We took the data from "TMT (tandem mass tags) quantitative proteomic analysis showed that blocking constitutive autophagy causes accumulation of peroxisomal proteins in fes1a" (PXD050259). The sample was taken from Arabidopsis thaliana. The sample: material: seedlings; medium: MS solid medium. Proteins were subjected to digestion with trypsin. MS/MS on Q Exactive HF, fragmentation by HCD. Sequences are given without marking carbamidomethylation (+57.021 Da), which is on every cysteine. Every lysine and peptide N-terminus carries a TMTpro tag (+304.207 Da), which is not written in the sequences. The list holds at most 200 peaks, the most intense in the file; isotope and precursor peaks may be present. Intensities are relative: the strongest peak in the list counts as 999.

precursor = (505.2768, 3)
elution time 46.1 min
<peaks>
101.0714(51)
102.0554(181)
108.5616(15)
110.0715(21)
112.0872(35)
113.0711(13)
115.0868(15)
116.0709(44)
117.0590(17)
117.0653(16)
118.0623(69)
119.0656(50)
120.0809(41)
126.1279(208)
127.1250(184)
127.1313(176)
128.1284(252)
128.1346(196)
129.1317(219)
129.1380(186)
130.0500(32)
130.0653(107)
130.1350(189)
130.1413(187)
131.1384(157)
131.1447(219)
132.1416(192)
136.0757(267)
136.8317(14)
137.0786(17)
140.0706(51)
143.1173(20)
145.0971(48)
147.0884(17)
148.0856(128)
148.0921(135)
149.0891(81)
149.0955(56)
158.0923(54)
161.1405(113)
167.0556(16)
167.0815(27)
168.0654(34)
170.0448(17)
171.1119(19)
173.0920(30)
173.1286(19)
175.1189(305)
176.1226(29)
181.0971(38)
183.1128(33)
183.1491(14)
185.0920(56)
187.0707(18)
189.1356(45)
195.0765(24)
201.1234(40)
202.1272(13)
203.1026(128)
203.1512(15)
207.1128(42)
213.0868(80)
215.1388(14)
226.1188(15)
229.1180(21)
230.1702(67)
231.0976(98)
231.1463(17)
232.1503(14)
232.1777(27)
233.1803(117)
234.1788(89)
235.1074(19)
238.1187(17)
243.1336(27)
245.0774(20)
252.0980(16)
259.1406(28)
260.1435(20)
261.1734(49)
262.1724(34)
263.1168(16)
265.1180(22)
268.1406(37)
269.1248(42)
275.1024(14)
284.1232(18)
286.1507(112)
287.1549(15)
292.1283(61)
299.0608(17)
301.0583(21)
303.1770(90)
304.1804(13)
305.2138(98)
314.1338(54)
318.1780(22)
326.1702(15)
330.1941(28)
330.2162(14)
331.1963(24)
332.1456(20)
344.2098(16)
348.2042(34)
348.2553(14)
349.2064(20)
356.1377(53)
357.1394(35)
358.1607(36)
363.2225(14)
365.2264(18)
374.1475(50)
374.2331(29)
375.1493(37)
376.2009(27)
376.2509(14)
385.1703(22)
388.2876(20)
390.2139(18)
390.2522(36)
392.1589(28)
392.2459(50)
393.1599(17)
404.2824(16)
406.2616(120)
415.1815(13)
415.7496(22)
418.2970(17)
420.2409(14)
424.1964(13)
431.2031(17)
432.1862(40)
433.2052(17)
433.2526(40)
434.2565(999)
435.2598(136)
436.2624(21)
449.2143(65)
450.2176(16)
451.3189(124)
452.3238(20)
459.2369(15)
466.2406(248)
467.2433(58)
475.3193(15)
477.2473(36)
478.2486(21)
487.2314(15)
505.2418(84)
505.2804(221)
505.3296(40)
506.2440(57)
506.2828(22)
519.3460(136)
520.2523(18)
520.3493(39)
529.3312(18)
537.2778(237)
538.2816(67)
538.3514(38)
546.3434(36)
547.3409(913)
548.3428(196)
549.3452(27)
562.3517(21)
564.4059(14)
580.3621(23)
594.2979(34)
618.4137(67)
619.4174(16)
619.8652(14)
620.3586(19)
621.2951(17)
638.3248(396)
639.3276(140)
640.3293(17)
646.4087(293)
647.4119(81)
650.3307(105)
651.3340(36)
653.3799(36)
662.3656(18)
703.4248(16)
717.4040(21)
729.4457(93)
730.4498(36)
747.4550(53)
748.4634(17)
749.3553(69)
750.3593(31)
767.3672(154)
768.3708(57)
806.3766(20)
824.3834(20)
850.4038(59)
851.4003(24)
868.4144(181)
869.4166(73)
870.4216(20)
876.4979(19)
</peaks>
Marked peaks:
* 175.1189 = y1
* 303.1770 = y2
* 466.2406 = y3
* 537.2778 = y4
* 638.3248 = y5
* 767.3672 = y6
* 868.4144 = y7
* 434.2565 = b1
* 547.3409 = b2
* 646.4087 = b3
* 747.4550 = b4
* 876.4979 = b5
* 158.0923 = y1-NH3
* 286.1507 = y2-NH3
* 449.2143 = y3-NH3
* 520.2523 = y4-NH3
* 621.2951 = y5-NH3
* 749.3553 = y6-H2O
* 850.4038 = y7-H2O
* 529.3312 = b2-H2O
* 729.4457 = b4-H2O
* 406.2616 = a1
* 519.3460 = a2
* 618.4137 = a3
* 505.2804 = precursor+++
* 145.0971 = int TA-CO
* 173.0920 = int TA
* 173.1286 = int VT-CO
* 183.1128 = int VT-H2O
* 201.1234 = int VT
* 203.1026 = int TE-CO
* 207.1128 = int AY-CO
* 213.0868 = int TE-H2O
* 231.0976 = int TE
* 235.1074 = int AY
* 292.1283 = int YQ
* 314.1338 = int TET-H2O
* 332.1456 = int TET
* 101.0714 = immonium Q
* 102.0554 = immonium E
* 112.0872 = immonium R-NH3
* 136.0757 = immonium Y
* 305.2138 = intact tag
* 126.1279 = reporter ion
* 127.1250 = reporter ion
* 127.1313 = reporter ion
* 128.1284 = reporter ion
* 128.1346 = reporter ion
* 129.1317 = reporter ion
* 129.1380 = reporter ion
* 130.1350 = reporter ion
* 130.1413 = reporter ion
* 131.1384 = reporter ion
* 131.1447 = reporter ion
* 132.1416 = reporter ion
* 137.0786 = immonium Y isotope
* 176.1226 = y1 isotope
* 202.1272 = int VT isotope
* 287.1549 = y2-NH3 isotope
* 304.1804 = y2 isotope
* 435.2598 = b1 isotope
* 436.2624 = b1 2nd isotope
* 450.2176 = y3-NH3 isotope
* 467.2433 = y3 isotope
* 520.3493 = a2 isotope
* 538.2816 = y4 isotope
* 548.3428 = b2 isotope
* 549.3452 = b2 2nd isotope
* 619.4174 = a3 isotope
* 639.3276 = y5 isotope
* 640.3293 = y5 2nd isotope
* 647.4119 = b3 isotope
* 730.4498 = b4-H2O isotope
* 748.4634 = b4 isotope
* 750.3593 = y6-H2O isotope
* 768.3708 = y6 isotope
* 851.4003 = y7-H2O isotope
* 869.4166 = y7 isotope
* 870.4216 = y7 2nd isotope
Possible sequences:
* ELVTETAYQR: 99%
Molecular formula: C60[13C]7H109N15[15N]2O22
Theoretical neutral mass: 1512.8109 Da
Precursor mass error: -1.5 ppm
Share of listed intensity explained: 71%
Bond coverage: 9 of 9
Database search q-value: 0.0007
Neutral mass: 1512.809 Da
Residues the ladder does not order: none